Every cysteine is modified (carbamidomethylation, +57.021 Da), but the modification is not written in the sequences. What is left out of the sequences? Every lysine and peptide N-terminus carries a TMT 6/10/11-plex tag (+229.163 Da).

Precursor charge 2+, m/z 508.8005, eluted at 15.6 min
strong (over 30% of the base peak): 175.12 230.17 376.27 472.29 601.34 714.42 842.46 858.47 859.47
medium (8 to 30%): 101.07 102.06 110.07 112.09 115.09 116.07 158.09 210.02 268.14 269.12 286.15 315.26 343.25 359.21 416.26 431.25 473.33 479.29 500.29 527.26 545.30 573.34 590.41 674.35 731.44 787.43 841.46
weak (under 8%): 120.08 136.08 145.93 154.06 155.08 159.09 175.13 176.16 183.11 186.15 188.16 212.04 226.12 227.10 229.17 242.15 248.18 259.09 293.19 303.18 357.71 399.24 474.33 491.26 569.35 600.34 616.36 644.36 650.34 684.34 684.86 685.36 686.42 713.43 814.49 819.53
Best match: LEELGAR (90%)
Modified residues: only the fixed ones | Precursor mass error: -0.1 ppm | Intensity explained: 51% | Bond coverage: 5 of 6 | Protein: NADPH--cytochrome P450 reductase (POR, E1AVU6) | Organism: Gallus gallus | Order not shown by the fragments: G5-A6
Peak labels: 102.06 is E immonium; 112.09 is R-NH3 immonium; 158.09 is y1-NH3; 175.12 is y1; 230.17 is intact tag; 242.15 is int LGA; 259.09 is int EE; 286.15 is y3-NH3; 303.18 is y3; 315.26 is a1; 343.25 is b1; 399.24 is y4-NH3; 416.26 is y4; 472.29 is b2; 500.29 is precursor-NH3²⁺; 545.30 is y5; 573.34 is a3; 601.34 is b3; 674.35 is y6; 714.42 is b4

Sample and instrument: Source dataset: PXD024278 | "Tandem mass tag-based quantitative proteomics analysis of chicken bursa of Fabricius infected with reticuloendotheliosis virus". The sample comes from Gallus gallus. The sample was digested using trypsin. Fragmentation by HCD; spectra measured on Q Exactive Plus.